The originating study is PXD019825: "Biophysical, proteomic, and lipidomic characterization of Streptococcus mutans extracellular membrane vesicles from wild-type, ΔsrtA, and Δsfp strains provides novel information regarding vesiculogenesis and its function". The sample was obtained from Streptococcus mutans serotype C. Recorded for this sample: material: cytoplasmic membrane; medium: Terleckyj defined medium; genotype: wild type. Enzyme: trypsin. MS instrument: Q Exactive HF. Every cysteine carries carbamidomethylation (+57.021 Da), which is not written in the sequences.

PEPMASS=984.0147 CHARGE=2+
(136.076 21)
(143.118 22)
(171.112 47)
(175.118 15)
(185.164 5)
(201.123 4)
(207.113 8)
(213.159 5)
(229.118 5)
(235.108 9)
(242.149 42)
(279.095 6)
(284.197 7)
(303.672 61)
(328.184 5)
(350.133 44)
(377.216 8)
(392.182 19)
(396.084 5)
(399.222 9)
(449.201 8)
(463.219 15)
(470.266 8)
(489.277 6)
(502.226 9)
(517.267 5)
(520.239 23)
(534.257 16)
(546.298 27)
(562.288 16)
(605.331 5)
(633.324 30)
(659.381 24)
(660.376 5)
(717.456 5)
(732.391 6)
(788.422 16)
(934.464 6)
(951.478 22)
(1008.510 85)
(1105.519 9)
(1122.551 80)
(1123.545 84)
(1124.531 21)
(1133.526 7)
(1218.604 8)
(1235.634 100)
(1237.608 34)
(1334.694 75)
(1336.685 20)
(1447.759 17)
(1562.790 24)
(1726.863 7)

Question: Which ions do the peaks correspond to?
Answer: [(175.12, "y1"), (489.28, "y5"), (546.30, "y6"), (659.38, "y7"), (788.42, "y8"), (1008.51, "y10"), (1122.55, "y11"), (1235.63, "y12"), (1334.69, "y13"), (171.11, "b2"), (242.15, "b3"), (520.24, "b5"), (633.32, "b6"), (732.39, "b7"), (934.46, "y9-NH3"), (1105.52, "y11-NH3"), (1218.60, "y12-NH3"), (502.23, "b5-H2O"), (143.12, "a2"), (605.33, "a6"), (185.16, "int(IV-CO)"), (201.12, "int(SL)"), (207.11, "int(AY-CO)"), (213.16, "int(IV)"), (229.12, "int(DI)"), (235.11, "int(AY)"), (279.10, "int(YD)"), (328.18, "int(DIV)"), (350.13, "int(AYD)"), (392.18, "int(YDI)"), (449.20, "int(VAYD)"), (463.22, "int(AYDI)"), (136.08, "imm. Y"), (1123.55, "y11 M+1")]

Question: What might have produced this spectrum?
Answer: AVAYDIVLNGYELGGGSLR 99%

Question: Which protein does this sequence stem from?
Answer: Aspartate--tRNA ligase 2 (aspS2, Q8DRV9), residues 466 to 484.

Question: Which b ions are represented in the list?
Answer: b2, b3, b5, b6 and b7.

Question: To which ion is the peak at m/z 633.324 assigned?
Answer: Identity of m/z 633.324: b6 - the first 6 residues (AVAYDI), charge 1+.